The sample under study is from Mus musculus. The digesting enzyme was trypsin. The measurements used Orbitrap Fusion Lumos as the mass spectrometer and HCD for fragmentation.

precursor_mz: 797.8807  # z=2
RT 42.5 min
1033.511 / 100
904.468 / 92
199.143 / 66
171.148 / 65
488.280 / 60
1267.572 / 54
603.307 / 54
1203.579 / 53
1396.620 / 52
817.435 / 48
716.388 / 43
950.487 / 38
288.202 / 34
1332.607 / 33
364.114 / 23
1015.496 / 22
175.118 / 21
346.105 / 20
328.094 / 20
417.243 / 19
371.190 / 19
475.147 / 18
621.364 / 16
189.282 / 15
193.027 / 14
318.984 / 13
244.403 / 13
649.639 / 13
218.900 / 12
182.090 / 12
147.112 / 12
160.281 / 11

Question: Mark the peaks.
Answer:
| m/z | ion |
|---|---|
| 171.148 | a2 |
| 175.118 | y1 |
| 199.143 | b2 |
| 288.202 | y2 |
| 346.105 | internal-ESM(ox)-H2O |
| 364.114 | internal-ESM(ox) |
| 417.243 | y3 |
| 488.280 | y4 |
| 603.307 | y5 |
| 716.388 | y6 |
| 817.435 | y7 |
| 904.468 | y8 |
| 1015.496 | y9-H2O |
| 1033.511 | y9 |
| 1203.579 | y11-CH4SO |
| 1267.572 | y11 |
| 1396.620 | y12 |

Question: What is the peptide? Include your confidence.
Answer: VVESM(ox)Q(deam)STLDAEIR
Probability: 99%

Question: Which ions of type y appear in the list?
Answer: y1, y2, y3, y4, y5, y6, y7, y8, y9, y11 and y12.